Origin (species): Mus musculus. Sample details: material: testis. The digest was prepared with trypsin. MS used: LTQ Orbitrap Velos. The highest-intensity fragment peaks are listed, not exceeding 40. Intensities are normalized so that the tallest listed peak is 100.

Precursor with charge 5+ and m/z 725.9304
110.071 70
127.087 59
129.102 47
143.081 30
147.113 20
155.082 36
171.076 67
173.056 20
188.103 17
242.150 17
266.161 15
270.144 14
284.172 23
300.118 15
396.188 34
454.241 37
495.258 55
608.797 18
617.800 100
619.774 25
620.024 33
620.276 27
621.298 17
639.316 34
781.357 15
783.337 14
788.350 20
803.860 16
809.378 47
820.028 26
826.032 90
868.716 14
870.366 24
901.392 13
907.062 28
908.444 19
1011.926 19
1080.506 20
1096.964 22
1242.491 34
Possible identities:
* GPP(+15.99)GAVGSP(+15.99)GVNGAP(+15.99)GEAGRDGNP(+15.99)GSDGPP(+15.99)GRDGQP(+15.99)GHK, probability 0.35
* something unlisted, probability 0.65
Precursor neutral mass: 3624.616 Da
Fragment annotation:
110.071 70 imm. H
127.087 59 a2
129.102 47 y1-H2O
143.081 30 int. P(+15.99)G-CO
147.113 20 y1
155.082 36 b2
171.076 67 int. P(+15.99)G
173.056 20 int. DG
188.103 17 ?
242.150 17 ?
266.161 15 y2-H2O
270.144 14 int. P(+15.99)GV
284.172 23 y2
300.118 15 int. P(+15.99)GE
396.188 34 b5
454.241 37 y4
495.258 55 b6
608.797 18 y12-H2O^2
617.800 100 y12^2
619.774 25 ?
620.024 33 ?
620.276 27 ?
621.298 17 b8-H2O
639.316 34 b8
781.357 15 ?
783.337 14 ?
788.350 20 y24^3
803.860 16 y16^2
809.378 47 b10
820.028 26 ?
826.032 90 y25^3
868.716 14 y27^3
870.366 24 ?
901.392 13 ?
907.062 28 ?
908.444 19 b11
1011.926 19 ?
1080.506 20 ?
1096.964 22 ?
1242.491 34 ?